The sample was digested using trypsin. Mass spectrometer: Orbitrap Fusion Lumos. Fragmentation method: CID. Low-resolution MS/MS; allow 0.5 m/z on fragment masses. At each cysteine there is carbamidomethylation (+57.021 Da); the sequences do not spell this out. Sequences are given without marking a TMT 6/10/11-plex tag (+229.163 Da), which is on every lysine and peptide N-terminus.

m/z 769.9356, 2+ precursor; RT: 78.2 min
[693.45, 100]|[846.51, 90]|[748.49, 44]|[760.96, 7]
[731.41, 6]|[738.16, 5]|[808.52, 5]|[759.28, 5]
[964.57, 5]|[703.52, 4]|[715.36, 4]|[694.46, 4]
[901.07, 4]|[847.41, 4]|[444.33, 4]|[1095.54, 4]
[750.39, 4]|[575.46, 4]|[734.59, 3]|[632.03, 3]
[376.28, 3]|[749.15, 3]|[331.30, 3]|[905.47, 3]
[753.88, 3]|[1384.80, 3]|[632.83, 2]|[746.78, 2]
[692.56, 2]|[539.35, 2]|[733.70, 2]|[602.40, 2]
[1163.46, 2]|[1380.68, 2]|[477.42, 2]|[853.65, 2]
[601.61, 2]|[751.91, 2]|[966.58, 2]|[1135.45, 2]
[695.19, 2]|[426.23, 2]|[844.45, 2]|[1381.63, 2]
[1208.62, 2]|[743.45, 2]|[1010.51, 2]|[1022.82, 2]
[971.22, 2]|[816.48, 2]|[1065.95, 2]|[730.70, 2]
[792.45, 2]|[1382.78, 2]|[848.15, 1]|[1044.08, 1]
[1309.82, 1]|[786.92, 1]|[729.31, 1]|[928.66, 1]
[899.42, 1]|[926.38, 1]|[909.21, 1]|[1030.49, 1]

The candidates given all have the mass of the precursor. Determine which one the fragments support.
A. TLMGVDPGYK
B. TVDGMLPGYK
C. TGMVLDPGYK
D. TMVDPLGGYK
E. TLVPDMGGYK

A, sequence TLMGVDPGYK. Matches (b and y ions) = 14 for A, 9 for B, 9 for C, 5 for D and 8 for E.

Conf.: confident
Fragment annotation: {"b1": 331.30, "y1": 376.28, "b2": 444.33, "y2": 539.35, "b3": 575.46, "y4": 693.45, "y4 M+1": 694.46, "a5": 703.52, "b5": 731.41, "parent-H2O++": 760.96, "y5": 808.52, "b6": 846.51, "b6 M+1": 847.41, "y7": 964.57, "y8": 1095.54}